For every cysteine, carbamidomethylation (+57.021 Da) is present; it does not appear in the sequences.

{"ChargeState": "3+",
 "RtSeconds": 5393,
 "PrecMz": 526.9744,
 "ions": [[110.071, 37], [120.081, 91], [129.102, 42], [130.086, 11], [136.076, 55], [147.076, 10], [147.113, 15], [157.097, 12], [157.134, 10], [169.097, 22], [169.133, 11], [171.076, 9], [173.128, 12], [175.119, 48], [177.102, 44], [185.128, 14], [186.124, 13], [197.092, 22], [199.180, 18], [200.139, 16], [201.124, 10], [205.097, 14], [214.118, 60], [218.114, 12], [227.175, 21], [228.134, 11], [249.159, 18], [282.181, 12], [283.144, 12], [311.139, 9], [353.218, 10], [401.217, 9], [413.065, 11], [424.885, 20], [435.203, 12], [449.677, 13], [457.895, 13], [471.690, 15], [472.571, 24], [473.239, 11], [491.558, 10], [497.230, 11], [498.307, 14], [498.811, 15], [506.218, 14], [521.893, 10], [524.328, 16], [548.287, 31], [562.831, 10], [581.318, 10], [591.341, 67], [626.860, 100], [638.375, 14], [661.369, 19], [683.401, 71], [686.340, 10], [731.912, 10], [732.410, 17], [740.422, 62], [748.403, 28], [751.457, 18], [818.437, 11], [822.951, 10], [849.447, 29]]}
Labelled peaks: [(175.12, "y1+"), (186.12, "a2+"), (197.09, "b2-NH3+"), (214.12, "b2+"), (498.31, "y8++"), (498.81, "y8++ iso1"), (524.33, "y4-NH3+"), (562.83, "y9++"), (591.34, "y10++"), (626.86, "y11++"), (638.38, "y5-NH3+"), (683.40, "y12++"), (731.91, "y13-NH3++"), (732.41, "y13-NH3++ iso1"), (740.42, "y13++"), (751.46, "y6-NH3+")]
Top hit: VNLAGENILNPLRR
Estimated confidence: very strong
Modified residues: none
Precursor error: +0.8 ppm
Intensity explained: 39%
Bond coverage: 7 of 13
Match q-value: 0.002
Protein match: Epimerase family protein SDR39U1 (SDR39U1, Q17QH8)
Taxon: Bos taurus
Precursor neutral mass: 1577.901 Da
Residues the ladder does not order: N7-R13

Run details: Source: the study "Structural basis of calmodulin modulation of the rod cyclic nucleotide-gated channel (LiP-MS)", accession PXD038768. Biological source: Bos taurus. Conditions of this sample: material: rod outer segment membranes. The proteins had been digested by trypsin. Peptides were fragmented with HCD and the spectra were recorded on Orbitrap Exploris 480.